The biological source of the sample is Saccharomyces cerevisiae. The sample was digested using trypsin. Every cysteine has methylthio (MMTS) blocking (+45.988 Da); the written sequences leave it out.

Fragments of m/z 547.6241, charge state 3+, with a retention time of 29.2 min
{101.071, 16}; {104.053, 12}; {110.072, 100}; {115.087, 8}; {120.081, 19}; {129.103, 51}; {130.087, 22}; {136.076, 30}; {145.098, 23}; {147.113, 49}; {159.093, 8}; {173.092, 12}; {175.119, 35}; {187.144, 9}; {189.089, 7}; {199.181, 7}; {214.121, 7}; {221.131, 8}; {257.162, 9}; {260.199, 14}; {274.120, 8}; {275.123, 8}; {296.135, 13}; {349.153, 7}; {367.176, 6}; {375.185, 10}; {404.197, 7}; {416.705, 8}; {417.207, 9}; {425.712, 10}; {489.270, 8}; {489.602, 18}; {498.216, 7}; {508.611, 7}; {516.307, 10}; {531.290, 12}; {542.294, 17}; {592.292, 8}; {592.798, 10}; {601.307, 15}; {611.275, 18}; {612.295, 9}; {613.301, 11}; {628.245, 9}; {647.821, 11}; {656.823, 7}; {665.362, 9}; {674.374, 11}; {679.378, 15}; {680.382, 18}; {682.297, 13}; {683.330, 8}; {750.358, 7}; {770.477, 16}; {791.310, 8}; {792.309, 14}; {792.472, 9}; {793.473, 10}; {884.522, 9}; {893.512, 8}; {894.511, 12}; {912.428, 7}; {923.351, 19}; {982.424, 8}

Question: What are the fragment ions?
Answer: 147.113 -> y1 +K, 260.199 -> y2 +L, 516.307 -> y5 +GQA, 679.378 -> y6 +Y, 792.472 -> y7 +L, 893.512 -> y8 +T, 296.135 -> b3 +TGH, 367.176 -> b4 +A, 498.216 -> b5 +M, 129.103 -> y1-H2O, 130.087 -> y1-NH3, 349.153 -> YGQ internal, 101.071 -> Imm-Q, 104.053 -> Imm-M, 110.072 -> Imm-H, 136.076 -> Imm-Y

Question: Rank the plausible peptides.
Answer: TGHAMLHTLYGQALK, very high, 99%

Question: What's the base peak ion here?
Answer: The signal at m/z 110.072 is annotated Imm-H: the immonium ion of histidine.

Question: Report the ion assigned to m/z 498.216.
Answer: The peak at m/z 498.216 belongs to b5, i.e. the first 5 residues (TGHAM), charge 1+.

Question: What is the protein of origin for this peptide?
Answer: Succinate dehydrogenase [ubiquinone] flavoprotein subunit 2, mitochondrial (YJL045W, P47052), residues 181 to 195.